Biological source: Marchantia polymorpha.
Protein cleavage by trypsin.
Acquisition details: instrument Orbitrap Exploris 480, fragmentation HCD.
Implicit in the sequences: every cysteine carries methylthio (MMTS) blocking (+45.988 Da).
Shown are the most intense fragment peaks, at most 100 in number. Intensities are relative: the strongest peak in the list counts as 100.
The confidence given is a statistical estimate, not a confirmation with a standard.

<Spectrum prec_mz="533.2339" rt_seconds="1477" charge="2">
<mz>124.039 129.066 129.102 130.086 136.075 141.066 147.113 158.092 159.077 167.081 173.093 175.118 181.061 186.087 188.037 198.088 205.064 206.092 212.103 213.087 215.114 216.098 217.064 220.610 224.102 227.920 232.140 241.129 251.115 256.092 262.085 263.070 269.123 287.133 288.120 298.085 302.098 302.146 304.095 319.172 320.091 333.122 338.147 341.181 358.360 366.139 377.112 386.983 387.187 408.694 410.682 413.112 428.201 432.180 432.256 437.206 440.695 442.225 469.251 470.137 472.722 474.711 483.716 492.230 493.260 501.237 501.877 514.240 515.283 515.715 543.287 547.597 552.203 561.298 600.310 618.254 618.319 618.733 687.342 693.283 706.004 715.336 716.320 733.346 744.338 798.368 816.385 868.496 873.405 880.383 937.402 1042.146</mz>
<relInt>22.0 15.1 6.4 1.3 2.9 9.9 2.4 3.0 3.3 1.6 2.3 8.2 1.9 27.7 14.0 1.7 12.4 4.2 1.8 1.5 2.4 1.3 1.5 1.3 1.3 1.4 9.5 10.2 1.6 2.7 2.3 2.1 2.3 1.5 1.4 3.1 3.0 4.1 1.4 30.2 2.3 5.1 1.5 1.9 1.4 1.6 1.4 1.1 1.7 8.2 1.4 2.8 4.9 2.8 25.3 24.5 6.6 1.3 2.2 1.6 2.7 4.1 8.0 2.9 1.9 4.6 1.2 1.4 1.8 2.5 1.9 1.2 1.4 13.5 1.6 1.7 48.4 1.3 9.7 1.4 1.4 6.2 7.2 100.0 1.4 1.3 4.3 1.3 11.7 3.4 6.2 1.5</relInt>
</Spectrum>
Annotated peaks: 129.066 = b(2); 158.092 = a(3); 175.118 = y(1); 186.087 = b(3); 205.064 = int(GM[Oxidation]); 215.114 = y(2)-NH3; 232.140 = y(2); 263.070 = int(M[Oxidation]N[Deamidated]); 269.123 = b(4)-CH4SO; 302.098 = int(N[Deamidated]GE); 302.146 = y(3)-NH3; 319.172 = y(3); 320.091 = int(GM[Oxidation]N[Deamidated]); 333.122 = b(4); 377.112 = int(GM[Oxidation]N[Deamidated]G); 387.187 = int(GEIS); 408.694 = y(8)-CH4SO++; 432.180 = y(8)-NH3++; 432.256 = y(4); 440.695 = y(8)++; 501.237 = precursor-CH4SO++; 543.287 = y(5)-H2O; 561.298 = y(5); 600.310 = y(6)-H2O; 618.319 = y(6); 715.336 = y(7)-H2O; 716.320 = y(7)-NH3; 733.346 = y(7); 816.385 = y(8)-CH4SO; 873.405 = y(9)-CH4SO; 880.383 = y(8); 937.402 = y(9)
Peptide: GAGM[Oxidation]N[Deamidated]GEISGR
Assignment confidence: firm, 99%
Close rivals: none in contention
Elemental formula: C40H68N14O18S; Theoretical neutral mass: 1064.4557 Da; Backbone bonds with an ion: 9 of 10; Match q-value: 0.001; Source protein: dynamin GTPase (AXG93_1838s1110, A0A176WGT2); Protein positions: 910-920